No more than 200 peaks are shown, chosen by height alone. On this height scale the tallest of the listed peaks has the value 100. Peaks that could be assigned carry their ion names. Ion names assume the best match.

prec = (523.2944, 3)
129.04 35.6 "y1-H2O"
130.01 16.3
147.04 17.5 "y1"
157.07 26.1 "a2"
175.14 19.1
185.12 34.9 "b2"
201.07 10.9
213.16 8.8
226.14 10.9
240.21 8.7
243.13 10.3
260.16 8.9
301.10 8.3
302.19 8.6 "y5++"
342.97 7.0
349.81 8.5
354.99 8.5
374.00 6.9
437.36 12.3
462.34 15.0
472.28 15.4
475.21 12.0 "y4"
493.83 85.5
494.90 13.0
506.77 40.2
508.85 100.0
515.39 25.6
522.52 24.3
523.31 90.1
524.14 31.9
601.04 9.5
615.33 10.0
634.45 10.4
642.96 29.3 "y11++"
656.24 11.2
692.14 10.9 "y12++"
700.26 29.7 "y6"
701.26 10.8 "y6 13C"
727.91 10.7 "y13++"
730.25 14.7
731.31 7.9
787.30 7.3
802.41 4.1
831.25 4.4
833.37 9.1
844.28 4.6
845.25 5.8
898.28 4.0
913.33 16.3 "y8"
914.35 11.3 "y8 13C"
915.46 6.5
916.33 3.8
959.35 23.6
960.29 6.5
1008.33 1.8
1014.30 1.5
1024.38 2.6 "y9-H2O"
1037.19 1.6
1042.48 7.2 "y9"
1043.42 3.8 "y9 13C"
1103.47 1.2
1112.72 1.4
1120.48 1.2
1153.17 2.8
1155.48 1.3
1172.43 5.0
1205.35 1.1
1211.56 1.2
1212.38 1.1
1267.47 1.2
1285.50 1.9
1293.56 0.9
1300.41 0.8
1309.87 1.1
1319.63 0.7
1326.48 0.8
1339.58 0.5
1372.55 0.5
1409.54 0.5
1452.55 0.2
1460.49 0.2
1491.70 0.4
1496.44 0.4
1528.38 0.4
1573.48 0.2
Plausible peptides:
  LAVLEENVPKEAQK | 0.99
PTMs: none
Elemental formula: C69H118N18O23
Theoretical neutral mass: 1566.8617 Da
Mass error: -0.2 ppm
Species: Xenopus laevis
Neutral mass: 1566.861 Da

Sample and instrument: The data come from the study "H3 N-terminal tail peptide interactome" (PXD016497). The sample was sourced from Xenopus laevis. Sample details: material: egg extract; extract: biotinylated H3.3 N-terminal tail peptide pull-down, streptavidin beads. Digestion: trypsin. Tandem mass spectra were obtained on Orbitrap Fusion by means of HCD fragmentation. Fragment m/z values are accurate only to about 0.5.